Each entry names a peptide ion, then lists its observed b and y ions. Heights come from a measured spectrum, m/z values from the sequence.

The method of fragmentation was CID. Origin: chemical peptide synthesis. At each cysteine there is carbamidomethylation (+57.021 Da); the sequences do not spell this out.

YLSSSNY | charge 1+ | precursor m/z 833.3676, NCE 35
670.3043 [0.18] y6, 652.2937 [0.95] b6, 557.2202 [1.00] y5, 538.2507 [0.36] b5, 470.1881 [0.24] y4,
451.2187 [0.13] b4, 383.1561 [0.17] y3, 364.1867 [0.17] b3, 296.1241 [0.18] y2, 277.1547 [0.12] b2

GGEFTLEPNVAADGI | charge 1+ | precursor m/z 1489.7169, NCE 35
1358.6223 [0.09] b14, 1301.6008 [0.23] b13, 1246.6313 [0.04] y12, 1186.5739 [0.19] b12, 1115.5367 [0.25] b11,
1099.5630 [0.05] y11, 1044.4996 [0.27] b10, 998.5153 [0.06] y10, 945.4312 [0.03] b9, 885.4312 [0.15] y9,
831.3883 [0.01] b8, 756.3887 [1.00] y8, 734.3356 [0.05] b7

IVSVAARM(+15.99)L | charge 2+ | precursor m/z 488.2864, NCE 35
862.4815 [0.02] y8, 844.4709 [0.03] b8, 763.4131 [1.00] y7, 697.4355 [0.09] b7, 676.3810 [0.10] y6,
577.3126 [0.43] y5, 541.3344 [0.03] b6, 506.2755 [0.26] y4, 470.2973 [0.25] b5, 435.2384 [0.10] y3,
431.7444 [0.03] y8²⁺, 422.7391 [0.23] b8²⁺, 399.2602 [0.07] b4, 382.2102 [0.10] y7²⁺, 349.2214 [0.02] b7²⁺,
300.1918 [0.07] b3, 279.1373 [0.06] y2, 213.1598 [0.32] b2

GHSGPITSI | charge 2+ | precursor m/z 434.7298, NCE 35
737.3577 [0.66] b8, 674.3719 [0.03] y7, 650.3256 [1.00] b7, 587.3399 [0.02] y6, 549.2780 [0.75] b6,
530.3184 [0.03] y5, 406.2191 [0.24] y8²⁺, 369.1825 [0.52] b8²⁺, 339.1411 [0.02] b4, 325.6665 [0.03] b7²⁺,
320.1816 [0.54] y3, 282.1197 [0.02] b3, 219.1339 [0.75] y2, 195.0876 [0.03] b2, 132.1019 [0.19] y1

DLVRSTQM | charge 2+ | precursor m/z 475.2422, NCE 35
800.4261 [0.83] b7, 721.3661 [0.38] y6, 672.3675 [0.20] b6, 622.2977 [0.31] y5, 571.3198 [0.06] b5,
484.2878 [0.11] b4, 466.1966 [1.00] y4, 417.7287 [0.45] y7²⁺, 400.7167 [0.42] b7²⁺, 379.1646 [0.06] y3,
361.1867 [0.07] y6²⁺, 336.6874 [0.02] b6²⁺, 328.1867 [0.14] b3, 278.1169 [0.09] y2, 229.1183 [0.28] b2,
150.0583 [0.20] y1

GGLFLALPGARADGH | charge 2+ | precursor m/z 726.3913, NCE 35
1296.7059 [0.04] b14, 1239.6844 [0.08] b13, 1124.6575 [0.02] b12, 1077.5800 [0.08] y11, 1053.6204 [0.02] b11,
964.4959 [0.33] y10, 897.5193 [0.02] b10, 893.4588 [0.34] y9, 780.3748 [1.00] y8, 769.4607 [0.02] b8,
683.3220 [0.05] y7, 672.4079 [0.31] b7, 626.3005 [0.03] y6, 612.8278 [0.07] y12²⁺, 559.3239 [0.30] b6,
555.2634 [0.03] y5, 539.2936 [0.05] y11²⁺, 488.2867 [0.06] b5, 447.2330 [0.02] y9²⁺, 390.6910 [0.02] y8²⁺,
375.2027 [0.04] b4, 228.1343 [0.01] b3

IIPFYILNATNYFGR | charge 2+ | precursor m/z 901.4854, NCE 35
1575.7954 [0.05] y13, 1570.8304 [0.03] b13, 1423.7620 [0.03] b12, 1331.6743 [0.03] y11, 1260.6987 [0.06] b11,
1168.6110 [0.05] y10, 1146.6558 [0.04] b10, 1055.5269 [0.10] y9, 1045.6080 [0.06] b9, 974.5710 [0.02] b8,
942.4428 [0.17] y8, 860.5280 [0.09] b7, 844.9434 [0.03] y14²⁺, 828.3999 [0.08] y7, 788.4014 [1.00] y13²⁺,
757.3628 [0.13] y6, 747.4440 [0.07] b6, 666.3408 [0.01] y11²⁺, 656.3151 [0.08] y5, 634.3599 [0.07] b5,
542.2722 [0.10] y4, 379.2088 [0.05] y3

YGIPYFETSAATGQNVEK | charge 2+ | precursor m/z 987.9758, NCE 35
1828.8389 [0.01] b17, 1699.7963 [0.02] b16, 1641.7755 [0.08] y15, 1544.7228 [0.01] y14, 1486.6849 [0.03] b14,
1381.6594 [0.09] y13, 1301.6049 [0.03] b12, 1234.5909 [0.13] y12, 1200.5571 [0.06] b11, 1129.5200 [0.04] b10,
1105.5483 [0.13] y11, 1058.4829 [0.03] b9, 1004.5007 [0.10] y10, 971.4509 [0.11] b8, 917.4687 [0.10] y9,
906.4442 [0.02] y17²⁺, 877.9334 [0.09] y16²⁺, 870.4033 [0.06] b7, 846.4316 [0.14] y8, 821.3914 [1.00] y15²⁺,
775.3945 [0.16] y7, 772.8650 [0.02] y14²⁺, 741.3607 [0.05] b6, 674.3468 [0.12] y6, 617.3253 [0.02] y5,
594.2922 [0.03] b5, 489.2667 [0.04] y4, 431.2289 [0.01] b4